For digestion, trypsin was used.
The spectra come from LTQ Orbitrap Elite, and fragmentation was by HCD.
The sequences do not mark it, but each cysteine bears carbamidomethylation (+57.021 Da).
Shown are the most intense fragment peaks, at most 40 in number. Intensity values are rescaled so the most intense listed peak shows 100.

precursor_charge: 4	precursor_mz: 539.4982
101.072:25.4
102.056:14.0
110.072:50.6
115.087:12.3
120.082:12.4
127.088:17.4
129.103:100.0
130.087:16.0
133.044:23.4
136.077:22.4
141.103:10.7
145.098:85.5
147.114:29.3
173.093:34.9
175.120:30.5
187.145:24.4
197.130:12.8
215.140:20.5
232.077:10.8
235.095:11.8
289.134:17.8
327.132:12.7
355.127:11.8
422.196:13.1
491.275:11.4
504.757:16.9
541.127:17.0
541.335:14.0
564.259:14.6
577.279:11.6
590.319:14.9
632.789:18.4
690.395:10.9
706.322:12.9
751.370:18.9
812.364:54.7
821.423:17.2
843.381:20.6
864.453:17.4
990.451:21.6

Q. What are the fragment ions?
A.
175.12	y1 +R
577.28	y4 +CIE
706.32	y5 +E
843.38	y6 +H
422.20	y6²⁺
990.45	y7 +F
564.26	y8²⁺ +H
632.79	y9²⁺ +H
812.36	y12²⁺ +PFD
173.09	b2 +TA
145.10	a2
232.08	internal AC
289.13	internal CK
102.06	E immonium
110.07	H immonium
120.08	F immonium
133.04	C(cam) immonium

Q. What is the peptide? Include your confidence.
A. TAACKPFDHHFHECIER, 0.99

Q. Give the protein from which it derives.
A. Cytochrome b-c1 complex subunit 6, mitochondrial (QCR6, A0A1D8PJT8), residues 76 to 92.

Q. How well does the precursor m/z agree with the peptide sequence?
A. Taking 539.4954 as the calculated m/z, the error equals +5.3 ppm.

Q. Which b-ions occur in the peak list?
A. b2.

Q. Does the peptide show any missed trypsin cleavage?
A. No.